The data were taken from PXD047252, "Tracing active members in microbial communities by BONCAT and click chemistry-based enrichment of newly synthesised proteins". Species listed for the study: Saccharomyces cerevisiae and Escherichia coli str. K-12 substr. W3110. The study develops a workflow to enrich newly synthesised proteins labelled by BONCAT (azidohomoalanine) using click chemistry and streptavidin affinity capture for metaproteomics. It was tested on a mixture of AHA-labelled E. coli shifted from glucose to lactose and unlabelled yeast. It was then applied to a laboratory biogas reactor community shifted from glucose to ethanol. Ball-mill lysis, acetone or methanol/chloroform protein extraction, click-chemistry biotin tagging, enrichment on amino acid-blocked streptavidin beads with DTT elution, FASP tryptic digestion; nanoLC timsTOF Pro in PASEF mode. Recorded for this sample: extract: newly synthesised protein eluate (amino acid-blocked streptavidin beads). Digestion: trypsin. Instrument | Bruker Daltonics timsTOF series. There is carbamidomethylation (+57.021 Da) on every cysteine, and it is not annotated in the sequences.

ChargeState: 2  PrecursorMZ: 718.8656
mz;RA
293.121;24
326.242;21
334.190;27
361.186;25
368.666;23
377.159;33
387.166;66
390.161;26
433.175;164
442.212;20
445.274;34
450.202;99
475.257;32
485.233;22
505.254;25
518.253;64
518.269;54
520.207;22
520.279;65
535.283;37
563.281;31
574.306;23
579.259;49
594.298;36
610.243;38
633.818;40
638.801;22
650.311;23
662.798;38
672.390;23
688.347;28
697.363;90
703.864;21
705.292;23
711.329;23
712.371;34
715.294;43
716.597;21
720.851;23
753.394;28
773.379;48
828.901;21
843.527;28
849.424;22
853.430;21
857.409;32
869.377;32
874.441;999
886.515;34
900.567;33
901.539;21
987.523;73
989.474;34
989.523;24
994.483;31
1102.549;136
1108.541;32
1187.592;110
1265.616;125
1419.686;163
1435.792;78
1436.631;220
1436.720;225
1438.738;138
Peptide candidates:
1. K(+43.01)YDIPVVMDSAR: favoured
2. (+43.01)-KYDIPVVMDSAR: outside chance
Same sequence; the site is what is uncertain.
From protein: Tryptophanase (tnaA, Q8XB34)
Protein's organism: Escherichia coli
Observed mass: 1435.717 Da
Peak labels under the best match: y5 (579.259), y8 (874.441), y9 (987.523), y10 (1102.549), y11 (1265.616), b3 (450.202), b4 (563.281), b8 (989.523), y8-NH3 (857.409), b3-NH3 (433.175), a4 (535.283), prec (1436.720)